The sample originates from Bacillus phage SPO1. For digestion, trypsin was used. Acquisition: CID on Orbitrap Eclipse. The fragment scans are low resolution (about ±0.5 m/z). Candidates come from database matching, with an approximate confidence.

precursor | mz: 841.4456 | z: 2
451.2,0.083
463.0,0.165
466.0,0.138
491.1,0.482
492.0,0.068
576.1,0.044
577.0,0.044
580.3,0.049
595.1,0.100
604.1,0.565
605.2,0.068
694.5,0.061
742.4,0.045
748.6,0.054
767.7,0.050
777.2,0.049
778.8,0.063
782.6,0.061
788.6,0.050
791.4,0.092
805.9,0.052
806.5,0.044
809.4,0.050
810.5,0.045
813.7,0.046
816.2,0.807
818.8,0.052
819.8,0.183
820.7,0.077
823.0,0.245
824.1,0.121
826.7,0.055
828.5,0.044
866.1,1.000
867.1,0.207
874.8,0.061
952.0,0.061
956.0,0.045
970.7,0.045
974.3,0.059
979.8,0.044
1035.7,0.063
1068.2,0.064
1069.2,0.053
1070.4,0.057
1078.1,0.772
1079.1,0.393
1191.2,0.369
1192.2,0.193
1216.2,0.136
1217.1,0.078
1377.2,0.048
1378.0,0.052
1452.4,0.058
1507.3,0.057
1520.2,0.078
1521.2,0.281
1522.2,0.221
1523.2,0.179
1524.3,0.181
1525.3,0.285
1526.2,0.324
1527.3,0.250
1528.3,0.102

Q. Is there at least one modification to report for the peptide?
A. Yes, the peptide has a TMTpro tag on the N-terminus.

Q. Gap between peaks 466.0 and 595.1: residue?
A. The two peaks differ by 129.1; this matches glutamate (E), residue mass 129.0.

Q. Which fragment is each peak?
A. {"466.0": "y4", "595.1": "y5", "866.1": "y8", "1078.1": "y10", "1191.2": "y11", "491.1": "b1", "604.1": "b2", "816.2": "b4", "974.3": "b6", "1216.2": "b8", "577.0": "y5-H2O", "463.0": "a1", "576.1": "a2", "492.0": "b1 isotope", "605.2": "b2 isotope", "867.1": "y8 isotope", "1079.1": "y10 isotope", "1192.2": "y11 isotope", "1217.1": "b8 isotope"}

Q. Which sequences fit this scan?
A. (tmtpro)-WLPDGTIEYAGR, 99%

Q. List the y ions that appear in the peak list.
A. y4, y5, y8, y10 and y11.